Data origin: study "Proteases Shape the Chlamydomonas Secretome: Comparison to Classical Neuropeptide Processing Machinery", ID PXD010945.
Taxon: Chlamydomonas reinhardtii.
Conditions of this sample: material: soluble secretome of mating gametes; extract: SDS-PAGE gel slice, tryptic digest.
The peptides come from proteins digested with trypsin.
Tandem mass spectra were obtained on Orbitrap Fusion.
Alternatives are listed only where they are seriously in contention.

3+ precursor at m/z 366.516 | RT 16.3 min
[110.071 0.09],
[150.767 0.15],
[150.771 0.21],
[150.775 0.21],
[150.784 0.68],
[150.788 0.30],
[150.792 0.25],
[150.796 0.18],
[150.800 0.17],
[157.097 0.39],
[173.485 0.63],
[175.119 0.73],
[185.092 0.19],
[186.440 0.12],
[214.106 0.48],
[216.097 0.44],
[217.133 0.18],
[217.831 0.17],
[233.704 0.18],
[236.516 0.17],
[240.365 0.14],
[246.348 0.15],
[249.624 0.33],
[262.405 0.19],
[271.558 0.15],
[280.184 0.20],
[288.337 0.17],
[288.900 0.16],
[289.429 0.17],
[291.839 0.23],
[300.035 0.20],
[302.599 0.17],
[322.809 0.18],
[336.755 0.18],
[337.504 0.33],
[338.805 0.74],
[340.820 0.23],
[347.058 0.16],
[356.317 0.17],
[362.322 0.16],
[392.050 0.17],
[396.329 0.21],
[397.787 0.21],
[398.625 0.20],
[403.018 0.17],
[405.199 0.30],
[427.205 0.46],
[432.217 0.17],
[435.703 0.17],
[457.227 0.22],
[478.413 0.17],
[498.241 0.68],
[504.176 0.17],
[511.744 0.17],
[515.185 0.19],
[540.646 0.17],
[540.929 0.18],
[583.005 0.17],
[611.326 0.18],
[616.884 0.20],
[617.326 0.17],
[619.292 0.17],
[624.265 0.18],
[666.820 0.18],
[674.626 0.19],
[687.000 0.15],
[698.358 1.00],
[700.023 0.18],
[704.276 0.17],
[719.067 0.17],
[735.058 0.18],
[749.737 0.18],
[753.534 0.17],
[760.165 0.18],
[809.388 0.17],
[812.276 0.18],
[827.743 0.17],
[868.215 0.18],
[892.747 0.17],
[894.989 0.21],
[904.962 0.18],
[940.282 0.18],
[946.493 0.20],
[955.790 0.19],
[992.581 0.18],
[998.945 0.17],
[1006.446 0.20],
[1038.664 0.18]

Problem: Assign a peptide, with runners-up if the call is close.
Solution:
- SPSQSLAHDR, probability 0.99

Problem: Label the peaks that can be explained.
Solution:
y1	175.119
y3	427.205
y3++	214.106
y4	498.241
y4++	249.624
y5	611.326
y6	698.358
y8++	457.227
y9+++	337.504
b2	185.092
y7-NH3	809.388
y7-NH3++	405.199
a2	157.097
Imm-H	110.071